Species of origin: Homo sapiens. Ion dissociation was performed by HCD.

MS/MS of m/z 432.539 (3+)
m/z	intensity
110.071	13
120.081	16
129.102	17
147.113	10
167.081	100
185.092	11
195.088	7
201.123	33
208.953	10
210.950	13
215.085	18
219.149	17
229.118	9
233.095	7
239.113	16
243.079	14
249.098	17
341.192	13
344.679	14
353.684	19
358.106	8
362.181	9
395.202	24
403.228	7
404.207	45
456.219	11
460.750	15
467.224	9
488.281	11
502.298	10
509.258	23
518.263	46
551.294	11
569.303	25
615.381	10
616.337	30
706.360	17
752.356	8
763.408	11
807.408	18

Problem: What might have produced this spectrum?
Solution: EMDITHLDGHK (confidence 99%)

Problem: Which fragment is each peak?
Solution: 147.113: y1 | 341.192: y3 | 456.219: y4 | 569.303: y5 | 706.360: y6 | 353.684: y6²⁺ | 807.408: y7 | 404.207: y7²⁺ | 460.750: y8²⁺ | 518.263: y9²⁺ | 129.102: y1-H2O | 551.294: y5-H2O | 344.679: y6-H2O²⁺ | 395.202: y7-H2O²⁺ | 509.258: y9-H2O²⁺ | 243.079: b2-H2O | 358.106: b3-H2O | 233.095: a2 | 195.088: GH internal | 201.123: DI-CO internal | 229.118: DI internal | 239.113: TH internal | 467.224: DITH internal | 110.071: immonium H

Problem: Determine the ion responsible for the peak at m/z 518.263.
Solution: What appears at m/z 518.263 is y9²⁺, namely the last 9 residues (DITHLDGHK), charge 2+.